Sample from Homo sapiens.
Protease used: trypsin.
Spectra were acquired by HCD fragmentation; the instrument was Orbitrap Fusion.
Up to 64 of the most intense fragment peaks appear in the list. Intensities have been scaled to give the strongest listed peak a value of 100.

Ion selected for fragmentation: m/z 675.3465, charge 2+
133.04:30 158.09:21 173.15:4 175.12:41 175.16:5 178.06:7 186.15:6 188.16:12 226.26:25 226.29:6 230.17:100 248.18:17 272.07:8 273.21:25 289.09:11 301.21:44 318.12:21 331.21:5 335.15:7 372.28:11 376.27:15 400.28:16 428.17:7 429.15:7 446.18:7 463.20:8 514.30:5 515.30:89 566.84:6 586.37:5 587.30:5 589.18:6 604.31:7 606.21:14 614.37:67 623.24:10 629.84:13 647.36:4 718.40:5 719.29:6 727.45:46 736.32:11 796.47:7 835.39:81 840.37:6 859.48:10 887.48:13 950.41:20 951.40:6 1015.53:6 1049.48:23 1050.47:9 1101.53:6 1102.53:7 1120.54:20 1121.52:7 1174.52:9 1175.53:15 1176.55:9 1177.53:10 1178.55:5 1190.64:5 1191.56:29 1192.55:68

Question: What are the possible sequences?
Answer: [+229.1629]-AVDVLC[+57.0215]QC[+57.0215]R (confidence 0.99)

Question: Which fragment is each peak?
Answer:
* 133.04 = imm(C(cam))
* 158.09 = y1-NH3
* 175.12 = y1
* 230.17 = cleaved tag
* 273.21 = a1
* 289.09 = int C[+57.0215]Q
* 301.21 = b1
* 318.12 = y2-NH3
* 335.15 = y2
* 372.28 = a2
* 400.28 = b2
* 446.18 = y3-NH3
* 463.20 = y3
* 515.30 = b3
* 586.37 = a4
* 606.21 = y4-NH3
* 614.37 = b4
* 623.24 = y4
* 719.29 = y5-NH3
* 727.45 = b5
* 736.32 = y5
* 835.39 = y6
* 887.48 = b6
* 950.41 = y7
* 1049.48 = y8

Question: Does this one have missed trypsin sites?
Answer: The peptide contains none.

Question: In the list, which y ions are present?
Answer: y1, y2, y3, y4, y5, y6, y7 and y8.

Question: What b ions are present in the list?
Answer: b1, b2, b3, b4, b5 and b6.

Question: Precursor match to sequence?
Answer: m/z calculated: 675.3470. Resulting error: -0.7 ppm.